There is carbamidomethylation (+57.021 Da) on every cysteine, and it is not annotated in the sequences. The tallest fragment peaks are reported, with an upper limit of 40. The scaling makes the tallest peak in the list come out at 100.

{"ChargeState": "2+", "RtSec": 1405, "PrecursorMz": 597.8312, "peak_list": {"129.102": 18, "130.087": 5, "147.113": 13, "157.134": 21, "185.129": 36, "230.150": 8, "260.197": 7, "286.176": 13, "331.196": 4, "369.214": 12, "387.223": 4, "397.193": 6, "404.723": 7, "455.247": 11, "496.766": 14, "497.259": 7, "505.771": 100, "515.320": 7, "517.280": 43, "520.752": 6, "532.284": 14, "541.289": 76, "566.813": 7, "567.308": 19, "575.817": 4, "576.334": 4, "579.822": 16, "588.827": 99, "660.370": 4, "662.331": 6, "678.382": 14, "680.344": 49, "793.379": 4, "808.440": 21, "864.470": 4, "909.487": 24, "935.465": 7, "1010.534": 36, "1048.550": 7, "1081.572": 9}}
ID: IATTKYPCLK (confidence 99%)
Formula: C54H91N13O15S | Calculated monoisotopic mass: 1193.6478 Da | Precursor error: +0.0 ppm | Share of listed intensity explained: 90% | Cleavages seen: 8 of 9 | Stretches of unproven order: P7-C8
Fragment assignments: 147.113 is y1, 260.197 is y2, 517.280 is y4, 680.344 is y5, 808.440 is y6, 404.723 is y6++, 909.487 is y7, 455.247 is y7++, 1010.534 is y8, 505.771 is y8++, 1081.572 is y9, 541.289 is y9++, 185.129 is b2, 286.176 is b3, 387.223 is b4, 515.320 is b5, 678.382 is b6, 935.465 is b8, 1048.550 is b9, 129.102 is y1-H2O, 130.087 is y1-NH3, 496.766 is y8-H2O++, 497.259 is y8-NH3++, 532.284 is y9-H2O++, 369.214 is b4-H2O, 660.370 is b6-H2O, 157.134 is a2, 588.827 is parent-H2O++, 230.150 is internal-TK, 331.196 is internal-TTK

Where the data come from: Recorded for this sample: run type: standard. Peptides were fragmented with HCD. No biological sample was used; the peptides were synthesised.